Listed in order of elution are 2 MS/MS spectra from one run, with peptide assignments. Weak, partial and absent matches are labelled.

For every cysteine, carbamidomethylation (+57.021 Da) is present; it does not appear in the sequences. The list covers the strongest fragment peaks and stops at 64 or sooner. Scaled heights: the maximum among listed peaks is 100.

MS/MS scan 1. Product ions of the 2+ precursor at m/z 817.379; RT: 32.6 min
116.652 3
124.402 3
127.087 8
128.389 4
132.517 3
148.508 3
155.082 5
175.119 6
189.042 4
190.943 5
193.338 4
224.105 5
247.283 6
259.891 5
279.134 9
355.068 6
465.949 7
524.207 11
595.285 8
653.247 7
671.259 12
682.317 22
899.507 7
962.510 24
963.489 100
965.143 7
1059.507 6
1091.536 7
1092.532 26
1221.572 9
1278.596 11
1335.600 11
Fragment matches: 175.119 y1 +R; 595.285 y4 +QYQ(deam); 682.317 y5 +S; 963.489 y8 +PAL; 1092.532 y9 +E; 1221.572 y10 +E; 1278.596 y11 +G; 1335.600 y12 +G; 155.082 b2 +GP; 671.259 b8; 224.105 b3-H2O; 524.207 b7-H2O; 653.247 b8-H2O; 127.087 a2
Sequences that fit: {"GPSGGGEEPALSQYQ(deam)R": 0.55, "GPSGGGEEPALSQ(deam)YQR": 0.45}
The fragments leave the site open.
Taxon: Homo sapiens

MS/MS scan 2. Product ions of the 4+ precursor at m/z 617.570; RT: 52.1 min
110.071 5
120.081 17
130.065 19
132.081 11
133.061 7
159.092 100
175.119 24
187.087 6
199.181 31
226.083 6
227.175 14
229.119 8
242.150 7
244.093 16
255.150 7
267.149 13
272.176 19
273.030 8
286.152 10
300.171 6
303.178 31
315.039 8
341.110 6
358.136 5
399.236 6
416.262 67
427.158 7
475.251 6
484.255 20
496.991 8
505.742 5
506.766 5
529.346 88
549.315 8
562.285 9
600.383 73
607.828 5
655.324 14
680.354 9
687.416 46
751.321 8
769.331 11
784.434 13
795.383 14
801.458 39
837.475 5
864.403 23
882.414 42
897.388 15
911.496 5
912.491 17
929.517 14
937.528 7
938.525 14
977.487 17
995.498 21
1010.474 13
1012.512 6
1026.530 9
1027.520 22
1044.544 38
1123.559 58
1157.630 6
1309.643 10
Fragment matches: 175.119 y1 +R; 303.178 y2 +Q; 416.262 y3 +L; 529.346 y4 +L; 600.383 y5 +A; 687.416 y6 +S; 801.458 y7 +N; 929.517 y8 +Q; 1044.544 y9 +D; 1157.630 y10 +I; 227.175 b2 +IL; 549.315 b5 +NAH; 680.354 b6 +M; 795.383 b7 +D; 882.414 b8 +S; 995.498 b9 +L; 1123.559 b10 +Q; 562.285 b10(2+); 1309.643 b11 +W; 655.324 b11(2+); 286.152 y2-NH3; 399.236 y3-NH3; 784.434 y7-NH3; 912.491 y8-NH3; 1026.530 y9-H2O; 1027.520 y9-NH3; 864.403 b8-H2O; 977.487 b9-H2O; 199.181 a2; 229.119 internal ID; 242.150 internal LQ; 244.093 internal DQ; 272.176 internal WI-CO; 300.171 internal WI; 358.136 internal DQN; 110.071 Imm-H; 159.092 Imm-W
Sequences that fit: {"ILNAHMDSLQWIDQNSALLQR with an M+1 precursor": 0.90}
Intensity explained: 79%
Taxon: Homo sapiens

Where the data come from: Species: Homo sapiens. enzyme=trypsin. Fragmented by HCD.